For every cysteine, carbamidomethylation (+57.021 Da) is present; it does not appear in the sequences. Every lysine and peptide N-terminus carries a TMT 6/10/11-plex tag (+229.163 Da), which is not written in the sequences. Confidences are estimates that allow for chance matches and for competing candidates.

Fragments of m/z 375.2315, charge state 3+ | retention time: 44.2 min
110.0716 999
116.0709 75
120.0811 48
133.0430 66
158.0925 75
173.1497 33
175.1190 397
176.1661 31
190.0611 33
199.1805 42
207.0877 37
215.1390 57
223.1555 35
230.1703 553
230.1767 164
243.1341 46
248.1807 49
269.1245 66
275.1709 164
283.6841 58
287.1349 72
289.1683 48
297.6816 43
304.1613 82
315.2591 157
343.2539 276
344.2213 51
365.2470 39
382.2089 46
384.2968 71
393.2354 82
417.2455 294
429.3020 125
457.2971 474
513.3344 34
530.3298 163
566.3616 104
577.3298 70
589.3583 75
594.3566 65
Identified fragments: {"y_1": 175.12, "y_2": 304.16, "y_3": 417.25, "y_4": 530.33, "b_1": 343.25, "b_2": 457.30, "b_3": 594.36, "b_3++": 297.68, "y_1-NH3": 158.09, "y_2-NH3": 287.13, "b_3-NH3": 577.33, "b_3-NH3++": 289.17, "a_1": 315.26, "a_2": 429.30, "a_3": 566.36, "int LE-CO": 215.14, "int LE": 243.13, "H immonium": 110.07, "intact tag": 230.17}
Candidate: LNHLLER (confidence 0.99)
Modifications: only the fixed ones
Theoretical neutral mass: 1122.6712 Da
Precursor mass error: +1.3 ppm
Bond coverage: 6 of 6
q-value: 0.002
Protein match: GPI-anchor transamidase component GPAA1 (GPAA1, O43292)
Taxon: Homo sapiens
Precursor neutral mass: 1122.673 Da
Order not fixed by the main ion series: none

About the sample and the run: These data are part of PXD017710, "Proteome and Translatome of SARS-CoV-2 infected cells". The sample originates from Homo sapiens. Conditions of this sample: run type: fraction series; material: cells; fraction: 6. The protein sample was treated with trypsin for digestion. The measurements used Q Exactive HF as the mass spectrometer and HCD for fragmentation.